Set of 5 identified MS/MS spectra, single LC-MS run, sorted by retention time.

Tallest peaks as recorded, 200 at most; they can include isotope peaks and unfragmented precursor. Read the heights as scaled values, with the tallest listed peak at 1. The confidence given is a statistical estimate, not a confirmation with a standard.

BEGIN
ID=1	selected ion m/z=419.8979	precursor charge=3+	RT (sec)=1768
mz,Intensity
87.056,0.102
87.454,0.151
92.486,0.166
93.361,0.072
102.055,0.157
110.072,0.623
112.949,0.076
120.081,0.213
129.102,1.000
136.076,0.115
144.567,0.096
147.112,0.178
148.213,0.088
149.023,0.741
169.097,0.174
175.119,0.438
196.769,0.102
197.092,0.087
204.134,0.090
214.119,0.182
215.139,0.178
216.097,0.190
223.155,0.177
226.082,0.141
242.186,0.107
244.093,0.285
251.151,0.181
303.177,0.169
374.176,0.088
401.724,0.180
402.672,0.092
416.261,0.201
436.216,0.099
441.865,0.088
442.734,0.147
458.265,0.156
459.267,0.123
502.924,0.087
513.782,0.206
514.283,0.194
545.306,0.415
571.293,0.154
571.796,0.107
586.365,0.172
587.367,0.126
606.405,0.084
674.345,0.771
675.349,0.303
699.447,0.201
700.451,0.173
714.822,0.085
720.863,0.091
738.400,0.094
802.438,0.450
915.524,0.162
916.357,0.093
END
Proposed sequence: VNELKEELQR - almost certain
Mass error: -0.5 ppm
Intensity explained: 39%
Source protein: Heterogeneous nuclear ribonucleoprotein U-like 1 (hnrnpul1, A0A8P4KHD6)
Observed mass: 1256.672 Da
Order not fixed by the main ion series: V1-N2
Ion assignments: imm. N at 87.06 | imm. E at 102.06 | y1 at 175.12 | b2-NH3 at 197.09 | b2 at 214.12 | y2 at 303.18 | y6++ at 401.72 | y3 at 416.26 | y7++ at 458.27 | y8-H2O++ at 513.78 | y8-H2O++ 13C at 514.28 | y4 at 545.31 | y9-NH3++ at 571.29 | y9-NH3++ 13C at 571.80 | y5 at 674.35 | y5 13C at 675.35 | y6 at 802.44 | y7 at 915.52

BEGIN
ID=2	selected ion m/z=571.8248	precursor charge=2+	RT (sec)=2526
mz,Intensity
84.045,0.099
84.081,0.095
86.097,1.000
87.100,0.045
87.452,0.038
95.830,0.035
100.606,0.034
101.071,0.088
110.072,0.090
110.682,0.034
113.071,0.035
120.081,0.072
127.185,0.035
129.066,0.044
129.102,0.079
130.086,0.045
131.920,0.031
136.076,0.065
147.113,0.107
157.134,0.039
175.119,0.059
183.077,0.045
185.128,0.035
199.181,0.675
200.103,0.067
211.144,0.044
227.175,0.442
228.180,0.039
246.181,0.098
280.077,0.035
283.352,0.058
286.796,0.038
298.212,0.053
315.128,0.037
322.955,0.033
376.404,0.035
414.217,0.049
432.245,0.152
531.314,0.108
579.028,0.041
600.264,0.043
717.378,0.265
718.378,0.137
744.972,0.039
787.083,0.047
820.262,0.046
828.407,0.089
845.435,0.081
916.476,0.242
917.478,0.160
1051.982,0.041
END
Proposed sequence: LLAQGEVGEVK - almost certain
Mass error: +0.7 ppm
Intensity explained: 79%
Source protein: Trans-1,2-dihydrobenzene-1,2-diol dehydrogenase (dhdh.2, A0A8P4K8B3)
Observed mass: 1141.635 Da
Order not fixed by the main ion series: G5-E6, G8-E9
Ion assignments: imm. E-H2O at 84.05 | imm. K-NH3 at 84.08 | imm. L/I at 86.10 | imm. L/I 13C at 87.10 | imm. Q at 101.07 | y1-H2O at 129.10 | y1-NH3 at 130.09 | y1 at 147.11 | LA-CO internal at 157.13 | LA internal at 185.13 | a2 at 199.18 | AQ internal at 200.10 | b2 at 227.18 | b2 13C at 228.18 | y2 at 246.18 | b3 at 298.21 | QGE internal at 315.13 | y8-H2O++ at 414.22 | y4 at 432.25 | y5 at 531.31 | y7 at 717.38 | y7 13C at 718.38 | y8-NH3 at 828.41 | y8 at 845.44 | y9 at 916.48 | y9 13C at 917.48

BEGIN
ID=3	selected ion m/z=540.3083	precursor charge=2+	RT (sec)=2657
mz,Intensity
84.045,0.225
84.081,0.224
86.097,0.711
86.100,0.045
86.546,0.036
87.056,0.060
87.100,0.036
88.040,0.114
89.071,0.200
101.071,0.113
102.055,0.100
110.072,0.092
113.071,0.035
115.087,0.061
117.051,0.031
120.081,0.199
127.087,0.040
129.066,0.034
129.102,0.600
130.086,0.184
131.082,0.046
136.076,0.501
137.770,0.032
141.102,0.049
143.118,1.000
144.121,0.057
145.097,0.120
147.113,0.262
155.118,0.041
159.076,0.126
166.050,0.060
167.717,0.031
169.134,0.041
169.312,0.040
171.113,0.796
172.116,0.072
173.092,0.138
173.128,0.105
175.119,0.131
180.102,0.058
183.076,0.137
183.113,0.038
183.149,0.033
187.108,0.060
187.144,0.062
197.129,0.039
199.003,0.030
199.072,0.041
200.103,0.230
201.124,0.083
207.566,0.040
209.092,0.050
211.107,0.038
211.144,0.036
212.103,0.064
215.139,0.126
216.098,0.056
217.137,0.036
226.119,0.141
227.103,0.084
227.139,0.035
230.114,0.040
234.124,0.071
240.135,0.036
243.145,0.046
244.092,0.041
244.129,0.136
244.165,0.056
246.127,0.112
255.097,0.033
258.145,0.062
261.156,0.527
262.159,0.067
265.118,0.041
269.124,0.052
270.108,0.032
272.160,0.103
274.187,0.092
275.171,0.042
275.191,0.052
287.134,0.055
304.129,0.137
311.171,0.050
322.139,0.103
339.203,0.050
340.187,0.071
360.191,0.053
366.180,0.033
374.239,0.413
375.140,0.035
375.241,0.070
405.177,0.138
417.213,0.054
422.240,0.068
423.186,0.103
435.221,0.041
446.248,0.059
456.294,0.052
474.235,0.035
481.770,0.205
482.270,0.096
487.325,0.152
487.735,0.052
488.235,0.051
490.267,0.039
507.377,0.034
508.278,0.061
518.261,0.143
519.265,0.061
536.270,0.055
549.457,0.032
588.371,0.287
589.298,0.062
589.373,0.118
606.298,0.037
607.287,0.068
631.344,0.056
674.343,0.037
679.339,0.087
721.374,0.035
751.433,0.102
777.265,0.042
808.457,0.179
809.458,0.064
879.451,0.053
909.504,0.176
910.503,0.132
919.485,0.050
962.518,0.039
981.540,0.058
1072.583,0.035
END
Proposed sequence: VATGYTIINK - almost certain
Mass error: -0.2 ppm
Intensity explained: 61%
Source protein: Homogentisate 1,2-dioxygenase (hgd, A0A8C4HIJ2)
Observed mass: 1078.602 Da
Order not fixed by the main ion series: V1-A2
Ion assignments: imm. K-NH3 at 84.08 | imm. L/I at 86.10 | imm. N at 87.06 | y1-H2O at 129.10 | y1-NH3 at 130.09 | TG-CO internal at 131.08 | imm. Y at 136.08 | a2 at 143.12 | a2 13C at 144.12 | AT-CO internal at 145.10 | y1 at 147.11 | TG internal at 159.08 | b2 at 171.11 | b2 13C at 172.12 | AT internal at 173.09 | TI-CO internal at 187.14 | TI-H2O internal at 197.13 | ATG-H2O internal at 212.10 | TI internal at 215.14 | ATG internal at 230.11 | y2-H2O at 243.15 | y2-NH3 at 244.13 | a3 at 244.17 | y2 at 261.16 | y2 13C at 262.16 | YT internal at 265.12 | b3 at 272.16 | TGY-H2O internal at 304.13 | b4-H2O at 311.17 | TGY internal at 322.14 | y3 at 374.24 | y3 13C at 375.24 | TGYT internal at 423.19 | GYTI internal at 435.22 | y8-H2O++ at 446.25 | b5-H2O at 474.24 | y9-H2O++ at 481.77 | y9-H2O++ 13C at 482.27 | y4 at 487.33 | y5 at 588.37 | y5 13C at 589.37 | y6 at 751.43 | y7 at 808.46 | y7 13C at 809.46 | y8 at 909.50 | y8 13C at 910.50

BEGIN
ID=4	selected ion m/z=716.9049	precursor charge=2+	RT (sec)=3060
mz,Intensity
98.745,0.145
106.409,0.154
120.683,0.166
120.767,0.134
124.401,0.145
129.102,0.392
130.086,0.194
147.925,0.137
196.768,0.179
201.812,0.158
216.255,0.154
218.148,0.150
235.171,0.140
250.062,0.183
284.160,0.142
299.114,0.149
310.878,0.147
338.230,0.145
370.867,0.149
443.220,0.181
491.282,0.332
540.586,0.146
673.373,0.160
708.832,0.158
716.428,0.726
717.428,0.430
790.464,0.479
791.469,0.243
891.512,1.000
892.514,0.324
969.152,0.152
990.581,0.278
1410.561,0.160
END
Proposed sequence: AGVNTVTSLVESKK - highly likely
Mass error: +1.4 ppm
Intensity explained: 43%
Observed mass: 1431.795 Da
Order not fixed by the main ion series: A1-T5, S8-V10, E11-K14
Ion assignments: y1-H2O at 129.10 | y1-NH3 at 130.09 | b5 at 443.22 | y4 at 491.28 | y7 at 790.46 | y7 13C at 791.47 | y8 at 891.51 | y8 13C at 892.51 | y9 at 990.58

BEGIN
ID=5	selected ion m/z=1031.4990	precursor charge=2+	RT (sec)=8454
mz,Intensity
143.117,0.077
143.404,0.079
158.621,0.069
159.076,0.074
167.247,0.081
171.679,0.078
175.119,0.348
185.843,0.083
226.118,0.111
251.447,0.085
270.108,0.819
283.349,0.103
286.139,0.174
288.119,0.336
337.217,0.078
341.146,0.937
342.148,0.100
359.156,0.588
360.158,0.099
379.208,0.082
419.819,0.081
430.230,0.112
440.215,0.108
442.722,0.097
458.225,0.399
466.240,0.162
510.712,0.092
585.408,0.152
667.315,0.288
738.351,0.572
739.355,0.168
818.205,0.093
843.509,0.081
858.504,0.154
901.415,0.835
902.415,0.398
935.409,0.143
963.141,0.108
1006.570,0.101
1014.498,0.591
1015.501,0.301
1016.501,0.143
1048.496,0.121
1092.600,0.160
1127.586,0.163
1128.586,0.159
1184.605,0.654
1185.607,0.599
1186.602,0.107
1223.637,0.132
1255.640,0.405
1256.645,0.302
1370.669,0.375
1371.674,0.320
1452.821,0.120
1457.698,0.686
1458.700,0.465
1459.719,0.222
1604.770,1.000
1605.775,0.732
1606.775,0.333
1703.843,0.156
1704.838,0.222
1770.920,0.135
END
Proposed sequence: DATAVFSDAGLLYASNSGFR - almost certain
Mass error: +1.5 ppm
Intensity explained: 84%
Source protein: Complement component c3b, tandem duplicate 1 (LOC127354096, A0A8C4GSL5)
Observed mass: 2060.983 Da
Order not fixed by the main ion series: D1-T3, S15-N16, G18-F19
Ion assignments: a2 at 159.08 | y1 at 175.12 | b3-H2O at 270.11 | b3 at 288.12 | b4-H2O at 341.15 | b4-H2O 13C at 342.15 | b4 at 359.16 | b4 13C at 360.16 | y3 at 379.21 | a5 at 430.23 | b5-H2O at 440.22 | b5 at 458.23 | y4 at 466.24 | y6 at 667.32 | y7 at 738.35 | y7 13C at 739.36 | y8 at 901.42 | y8 13C at 902.42 | b10 at 935.41 | y9 at 1014.50 | y9 13C at 1015.50 | y9 13C2 at 1016.50 | b11 at 1048.50 | y10 at 1127.59 | y10 13C at 1128.59 | y11 at 1184.61 | y11 13C at 1185.61 | y11 13C2 at 1186.60 | y12 at 1255.64 | y12 13C at 1256.65 | y13 at 1370.67 | y13 13C at 1371.67 | y14 at 1457.70 | y14 13C at 1458.70 | y15 at 1604.77 | y15 13C at 1605.78 | y15 13C2 at 1606.78 | y16 at 1703.84 | y16 13C at 1704.84

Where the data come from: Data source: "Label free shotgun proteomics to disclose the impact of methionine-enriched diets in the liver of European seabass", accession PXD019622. Species: Dicentrarchus labrax. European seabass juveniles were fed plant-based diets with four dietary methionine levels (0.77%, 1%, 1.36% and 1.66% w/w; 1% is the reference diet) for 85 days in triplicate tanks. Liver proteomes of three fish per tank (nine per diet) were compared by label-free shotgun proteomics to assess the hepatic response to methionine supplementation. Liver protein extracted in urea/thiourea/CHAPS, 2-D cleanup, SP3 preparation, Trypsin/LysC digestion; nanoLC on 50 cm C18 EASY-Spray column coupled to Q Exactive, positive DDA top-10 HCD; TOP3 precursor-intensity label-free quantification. Sample details: material: liver; time: 85 days of feeding. Digestion enzyme: trypsin. Mass spectrometer: Q Exactive.